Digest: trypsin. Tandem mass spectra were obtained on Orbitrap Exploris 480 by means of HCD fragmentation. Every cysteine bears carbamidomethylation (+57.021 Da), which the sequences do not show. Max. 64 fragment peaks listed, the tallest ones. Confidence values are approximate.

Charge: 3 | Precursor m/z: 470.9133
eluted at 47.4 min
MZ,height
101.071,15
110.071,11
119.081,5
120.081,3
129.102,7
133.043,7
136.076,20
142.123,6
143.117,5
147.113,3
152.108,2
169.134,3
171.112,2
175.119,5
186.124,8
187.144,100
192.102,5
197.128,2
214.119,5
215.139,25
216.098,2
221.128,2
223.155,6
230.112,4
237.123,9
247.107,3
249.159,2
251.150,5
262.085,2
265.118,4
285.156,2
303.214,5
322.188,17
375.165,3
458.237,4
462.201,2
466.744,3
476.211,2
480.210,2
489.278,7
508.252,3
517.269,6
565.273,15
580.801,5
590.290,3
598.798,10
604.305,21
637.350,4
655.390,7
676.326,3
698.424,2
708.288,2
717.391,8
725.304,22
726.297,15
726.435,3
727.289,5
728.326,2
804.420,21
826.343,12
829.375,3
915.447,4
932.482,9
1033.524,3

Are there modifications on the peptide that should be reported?
No reportable modification.

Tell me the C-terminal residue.
K (lysine).

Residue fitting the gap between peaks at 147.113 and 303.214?
The gap equals 156.101 and corresponds to arginine (R), which has a residue mass of 156.101.

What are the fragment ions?
- y1 +K, 147.113
- y2 +R, 303.214
- y2²⁺, 152.108
- y4 +AD, 489.278
- y5 +D, 604.305
- y6 +I, 717.391
- y7 +S, 804.420
- y8 +Q, 932.482
- y8²⁺, 466.744
- y9 +T, 1033.524
- y9²⁺, 517.269
- y10²⁺ +Y, 598.798
- b2 +TL, 215.139
- y1-H2O, 129.102
- y8-NH3, 915.447
- b2-H2O, 197.128
- b6-H2O, 676.326
- a2, 187.144
- internal QS, 216.098
- internal TQ, 230.112
- internal YT-CO, 237.123
- internal YT-H2O, 247.107
- internal YT, 265.118
- internal YTQS, 480.210
- immonium Q, 101.071
- immonium Y, 136.076

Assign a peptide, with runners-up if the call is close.
TLYTQSIDADRK - near certain